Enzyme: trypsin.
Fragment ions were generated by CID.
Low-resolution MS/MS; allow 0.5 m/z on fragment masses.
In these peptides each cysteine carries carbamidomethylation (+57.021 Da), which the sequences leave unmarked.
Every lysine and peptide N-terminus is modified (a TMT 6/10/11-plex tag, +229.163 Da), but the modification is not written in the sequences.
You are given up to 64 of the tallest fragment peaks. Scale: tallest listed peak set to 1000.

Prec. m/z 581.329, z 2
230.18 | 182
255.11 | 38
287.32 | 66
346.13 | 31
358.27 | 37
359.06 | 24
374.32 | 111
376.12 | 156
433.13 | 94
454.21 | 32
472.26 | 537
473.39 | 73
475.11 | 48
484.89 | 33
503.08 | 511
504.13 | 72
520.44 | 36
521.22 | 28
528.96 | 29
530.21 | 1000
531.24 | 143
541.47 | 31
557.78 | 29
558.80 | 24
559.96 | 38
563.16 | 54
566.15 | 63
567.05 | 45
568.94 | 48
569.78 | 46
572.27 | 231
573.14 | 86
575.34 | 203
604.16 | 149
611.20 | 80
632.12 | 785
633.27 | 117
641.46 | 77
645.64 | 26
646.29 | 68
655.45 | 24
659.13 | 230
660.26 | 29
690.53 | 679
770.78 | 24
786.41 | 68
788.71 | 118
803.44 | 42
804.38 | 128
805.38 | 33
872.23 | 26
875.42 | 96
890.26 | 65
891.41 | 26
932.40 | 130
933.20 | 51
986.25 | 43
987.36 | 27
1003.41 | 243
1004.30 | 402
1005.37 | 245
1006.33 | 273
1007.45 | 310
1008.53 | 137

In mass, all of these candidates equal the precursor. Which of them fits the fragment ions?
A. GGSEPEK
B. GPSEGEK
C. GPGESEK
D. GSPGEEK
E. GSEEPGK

Choice E, GSEEPGK.

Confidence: 0.99
Explained peaks:
* 346.13 = a2
* 376.12 = y1
* 433.13 = y2
* 475.11 = a3
* 503.08 = b3
* 504.13 = b3 isotope
* 530.21 = y3
* 531.24 = y3 isotope
* 572.27 = precursor-H2O 2+
* 604.16 = a4
* 632.12 = b4
* 633.27 = b4 isotope
* 659.13 = y4
* 660.26 = y4 isotope
* 875.42 = y6